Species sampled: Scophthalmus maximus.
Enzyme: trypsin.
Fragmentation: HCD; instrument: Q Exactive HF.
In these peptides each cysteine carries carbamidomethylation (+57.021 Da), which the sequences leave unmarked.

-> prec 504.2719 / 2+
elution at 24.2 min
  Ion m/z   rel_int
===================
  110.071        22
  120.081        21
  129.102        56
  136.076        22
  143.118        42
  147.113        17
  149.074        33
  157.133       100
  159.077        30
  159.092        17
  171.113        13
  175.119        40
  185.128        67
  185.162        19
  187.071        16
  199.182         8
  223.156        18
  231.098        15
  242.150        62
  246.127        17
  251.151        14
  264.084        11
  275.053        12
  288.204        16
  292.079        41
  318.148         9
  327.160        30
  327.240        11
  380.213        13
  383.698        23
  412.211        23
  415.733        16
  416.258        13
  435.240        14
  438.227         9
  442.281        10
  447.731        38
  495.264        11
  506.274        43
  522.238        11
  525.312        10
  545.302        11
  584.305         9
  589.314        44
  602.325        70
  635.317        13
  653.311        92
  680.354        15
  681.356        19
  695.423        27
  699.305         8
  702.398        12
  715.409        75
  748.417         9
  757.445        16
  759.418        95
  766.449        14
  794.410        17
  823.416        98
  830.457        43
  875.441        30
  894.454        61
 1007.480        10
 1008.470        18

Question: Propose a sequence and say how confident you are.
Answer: IAGLM(+15.99)AM(+15.99)IR (confidence 0.99)

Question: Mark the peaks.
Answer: 175.119 = y1, 288.204 = y2, 435.240 = y3, 506.274 = y4, 653.311 = y5, 327.160 = y5^2, 383.698 = y6^2, 823.416 = y7, 412.211 = y7^2, 894.454 = y8, 447.731 = y8^2, 185.128 = b2, 242.150 = b3, 589.314 = y5-64, 702.398 = y6-64, 759.418 = y7-64, 380.213 = y7-64^2, 830.457 = y8-64, 415.733 = y8-64^2, 157.133 = a2, 495.264 = precursor-18^2, 318.148 = int GLM(+15.99)

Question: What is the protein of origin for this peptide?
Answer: EH-domain containing 4 (ehd4, A0A8D3BUY3), residues 390 to 398; the same sequence is also encoded elsewhere (other genes: 1).

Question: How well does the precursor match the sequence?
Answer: The computed m/z is 504.2725; the error is therefore -1.1 ppm.

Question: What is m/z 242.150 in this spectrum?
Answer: The signal at m/z 242.150 is annotated b3: the first 3 residues (IAG), charge 1+.

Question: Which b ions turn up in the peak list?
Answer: b2 and b3.